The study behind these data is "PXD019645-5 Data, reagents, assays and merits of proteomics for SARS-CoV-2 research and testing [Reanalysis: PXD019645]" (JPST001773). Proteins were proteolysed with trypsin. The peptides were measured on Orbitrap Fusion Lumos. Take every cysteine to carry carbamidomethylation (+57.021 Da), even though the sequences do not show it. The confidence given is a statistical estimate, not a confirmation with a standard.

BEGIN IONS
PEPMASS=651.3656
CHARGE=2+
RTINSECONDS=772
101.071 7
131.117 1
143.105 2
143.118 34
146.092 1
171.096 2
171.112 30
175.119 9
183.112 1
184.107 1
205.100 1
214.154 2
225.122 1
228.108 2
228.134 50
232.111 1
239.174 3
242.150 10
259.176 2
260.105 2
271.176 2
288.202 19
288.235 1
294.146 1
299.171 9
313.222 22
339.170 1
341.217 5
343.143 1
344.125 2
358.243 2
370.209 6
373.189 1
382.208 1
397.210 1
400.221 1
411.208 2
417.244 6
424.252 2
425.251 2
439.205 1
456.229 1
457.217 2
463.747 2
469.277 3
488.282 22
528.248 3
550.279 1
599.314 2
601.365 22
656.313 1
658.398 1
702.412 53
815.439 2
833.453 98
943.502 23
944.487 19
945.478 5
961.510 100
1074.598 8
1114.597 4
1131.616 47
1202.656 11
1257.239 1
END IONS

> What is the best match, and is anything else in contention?
VAGLQMTLAELR
Probability correct: 99%
Other possibilities: none

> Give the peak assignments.
101.071 imm Q
143.118 a2
171.112 b2
175.119 y1
214.154 int LQ-CO
228.134 b3
232.111 int QM-CO
242.150 int LQ
260.105 int QM
271.176 y2-NH3
288.202 y2
299.171 int GLQ
313.222 a4
341.217 b4
370.209 int AGLQ
373.189 int LQM
400.221 y3-NH3
417.244 y3
469.277 b5
488.282 y4
601.365 y5
702.412 y6
815.439 y7-H2O
833.453 y7
943.502 y8-H2O
944.487 y8-NH3
961.510 y8
1074.598 y9
1114.597 y10-NH3
1131.616 y10
1202.656 y11

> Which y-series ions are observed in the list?
y1, y2, y3, y4, y5, y6, y7, y8, y9, y10 and y11.

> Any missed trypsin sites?
No missed cleavages.

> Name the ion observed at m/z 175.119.
The peak at m/z 175.119 belongs to y1, i.e. the last residue (R), charge 1+.